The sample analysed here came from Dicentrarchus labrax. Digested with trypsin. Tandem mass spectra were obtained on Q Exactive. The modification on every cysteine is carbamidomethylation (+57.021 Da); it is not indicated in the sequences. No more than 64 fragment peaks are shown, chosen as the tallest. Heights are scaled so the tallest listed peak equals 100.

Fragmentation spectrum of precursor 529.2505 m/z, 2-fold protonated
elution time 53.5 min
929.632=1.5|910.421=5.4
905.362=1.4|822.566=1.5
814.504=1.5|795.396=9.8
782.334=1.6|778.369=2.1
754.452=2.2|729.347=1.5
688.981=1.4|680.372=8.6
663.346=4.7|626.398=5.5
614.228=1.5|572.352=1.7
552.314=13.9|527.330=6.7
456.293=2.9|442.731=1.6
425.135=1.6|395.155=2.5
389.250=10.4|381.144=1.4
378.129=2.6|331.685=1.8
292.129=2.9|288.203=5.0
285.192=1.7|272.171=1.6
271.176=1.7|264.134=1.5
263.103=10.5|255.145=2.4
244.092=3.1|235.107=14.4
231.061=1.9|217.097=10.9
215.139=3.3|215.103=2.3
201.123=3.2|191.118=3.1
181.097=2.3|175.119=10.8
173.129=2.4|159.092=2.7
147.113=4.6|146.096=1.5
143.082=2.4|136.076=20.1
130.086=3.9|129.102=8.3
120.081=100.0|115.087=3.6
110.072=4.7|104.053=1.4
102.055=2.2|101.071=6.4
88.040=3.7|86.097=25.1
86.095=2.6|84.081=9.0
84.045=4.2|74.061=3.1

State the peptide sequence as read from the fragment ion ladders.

Charge 2+ and m/z 529.2505 put the neutral mass of the precursor at 1056.486 Da.

y series read C-terminus first; origin at water plus a proton (19.018):
y1 175.119: +156.101 = R
y2 288.203: +113.084 = L/I
y3 389.250: +101.047 = T
y4 552.314: +163.064 = Y
y5 680.372: +128.058 = Q
y6 795.396: +115.024 = D
y7 910.421: +115.025 = D
Mass difference, last y ion to MH+: 147.07 = F

The b series goes from the N-terminus, and its starting value is a proton (1.007):
b2 263.103: +262.096 = a gap that could be D + F, or M + M
b3 378.129: +115.026 = D

Assigned peptide FDDQYTLR, theoretical mass 1056.488 Da. The masses do not tell L from I, so that choice is not read from the ladders.

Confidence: firm
Assigned peaks: {"Imm-F": 120.081, "Imm-L/I": 86.097, "Imm-Y": 136.076, "a2": 235.107, "y4": 552.314, "y1": 175.119, "b2": 263.103, "y3": 389.250, "y6": 795.396, "y5": 680.372, "Imm-Q": 101.071, "y7": 910.421, "y2": 288.203, "y5-NH3": 663.346, "Imm-Q-NH3": 84.045, "Imm-D": 88.040, "internal TL": 215.139, "internal DQ": 244.092, "Imm-T": 74.061, "internal QY": 292.129, "b3": 378.129, "y6-NH3": 778.369, "internal DD": 231.061, "y5-H2O^2+": 331.685, "y2-NH3": 271.176, "internal QY-CO": 264.134}